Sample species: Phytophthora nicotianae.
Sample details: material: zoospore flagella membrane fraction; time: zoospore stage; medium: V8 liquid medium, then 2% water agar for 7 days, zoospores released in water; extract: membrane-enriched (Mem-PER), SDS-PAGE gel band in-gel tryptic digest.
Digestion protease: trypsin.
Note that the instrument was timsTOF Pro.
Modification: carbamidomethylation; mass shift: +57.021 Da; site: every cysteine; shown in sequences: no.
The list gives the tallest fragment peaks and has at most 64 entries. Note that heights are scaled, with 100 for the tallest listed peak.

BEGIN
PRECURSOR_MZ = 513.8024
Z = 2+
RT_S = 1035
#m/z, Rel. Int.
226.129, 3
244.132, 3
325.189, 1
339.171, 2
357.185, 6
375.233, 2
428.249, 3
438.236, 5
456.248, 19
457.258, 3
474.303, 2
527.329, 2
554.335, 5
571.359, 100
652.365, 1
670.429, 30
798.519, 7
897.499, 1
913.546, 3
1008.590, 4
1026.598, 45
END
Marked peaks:
m/z 339.171: b3-H2O
m/z 375.233: y3
m/z 428.249: a4
m/z 438.236: b4-H2O
m/z 456.248: b4
m/z 474.303: y4
m/z 554.335: y5-NH3
m/z 571.359: y5
m/z 652.365: b6
m/z 670.429: y6
m/z 798.519: y7
m/z 913.546: y8
m/z 1026.598: p
ID: [Acetyl]-ADKVPVTVR [99%]
PTMs: acetylation on the N-terminus; Intensity explained: 91%; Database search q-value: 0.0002; Stretches of unproven order: T7-R9